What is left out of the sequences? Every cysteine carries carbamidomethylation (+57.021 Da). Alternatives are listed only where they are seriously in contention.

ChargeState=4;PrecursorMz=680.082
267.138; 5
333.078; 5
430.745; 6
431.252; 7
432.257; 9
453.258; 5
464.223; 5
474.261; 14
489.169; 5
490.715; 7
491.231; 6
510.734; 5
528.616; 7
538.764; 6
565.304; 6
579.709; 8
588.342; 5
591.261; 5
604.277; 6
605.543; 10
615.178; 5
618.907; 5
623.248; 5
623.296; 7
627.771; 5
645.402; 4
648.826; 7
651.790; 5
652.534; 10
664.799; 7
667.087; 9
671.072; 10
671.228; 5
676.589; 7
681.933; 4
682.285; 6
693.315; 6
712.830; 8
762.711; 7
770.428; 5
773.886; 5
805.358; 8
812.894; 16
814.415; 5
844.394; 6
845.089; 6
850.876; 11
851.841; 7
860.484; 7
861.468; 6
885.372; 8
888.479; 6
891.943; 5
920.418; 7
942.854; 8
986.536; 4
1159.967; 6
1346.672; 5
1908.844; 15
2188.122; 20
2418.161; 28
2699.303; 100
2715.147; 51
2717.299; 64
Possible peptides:
1) EGIDDAKHNLQDSFEASSEVLREK - 0.90
PTMs: none | Calculated mass: 2716.2940 Da | Explained intensity: 23% | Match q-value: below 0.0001 | Neutral mass: 2716.299 Da
Annotated peaks:
mz,ion
432.257,y3
860.484,y7
430.745,y7++
474.261,y8++
812.894,y14++
2418.161,y21
920.418,b17-H2O++
2717.299,parent

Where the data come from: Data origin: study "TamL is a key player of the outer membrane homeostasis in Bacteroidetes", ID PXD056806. Source species: Flavobacterium johnsoniae. Sample conditions: medium: CYE medium. Proteins were subjected to digestion with trypsin. Acquired on timsTOF Pro.